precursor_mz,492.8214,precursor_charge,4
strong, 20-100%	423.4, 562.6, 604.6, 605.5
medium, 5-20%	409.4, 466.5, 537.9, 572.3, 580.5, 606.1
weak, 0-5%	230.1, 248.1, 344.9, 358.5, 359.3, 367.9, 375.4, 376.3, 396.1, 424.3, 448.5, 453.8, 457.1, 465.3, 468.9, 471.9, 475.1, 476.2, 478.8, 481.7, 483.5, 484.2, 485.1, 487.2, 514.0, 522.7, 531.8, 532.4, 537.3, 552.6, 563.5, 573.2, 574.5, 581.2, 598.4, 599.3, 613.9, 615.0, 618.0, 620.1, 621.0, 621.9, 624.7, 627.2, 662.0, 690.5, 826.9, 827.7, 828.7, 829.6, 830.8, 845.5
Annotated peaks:
mz,ion
376.3,y(1)
572.3,y(3)
465.3,y(4)^2
514.0,y(5)^2
562.6,y(6)^2
423.4,b(3)^2
471.9,b(4)^2
466.5,b(6)^3
573.2,y(3) isotope
Sequences that fit:
  [+229.1629]-EK[+229.1629]EPPK[+229.1629]PVK[+229.1629] (0.99)
Elemental formula: C80[13C]16H162N16[15N]4O22
Theoretical neutral mass: 1967.2591 Da
Intensity explained: 23%
Backbone bonds with an ion: 5 of 8
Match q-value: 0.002
From protein: MKIAA0044 protein (Ppp2r5c, Q6ZQK4)
Species: Mus musculus
Observed mass: 1967.256 Da

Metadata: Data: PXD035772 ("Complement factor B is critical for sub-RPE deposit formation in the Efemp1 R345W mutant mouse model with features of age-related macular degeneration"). Material from Mus musculus was analysed. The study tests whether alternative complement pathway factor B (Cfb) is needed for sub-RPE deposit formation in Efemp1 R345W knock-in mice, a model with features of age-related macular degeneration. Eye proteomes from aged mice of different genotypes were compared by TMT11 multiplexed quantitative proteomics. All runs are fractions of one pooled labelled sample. Digestion protease: trypsin. Tandem mass spectra were obtained on Orbitrap Fusion Lumos by means of CID fragmentation. Fragment tolerance: 0.5 m/z.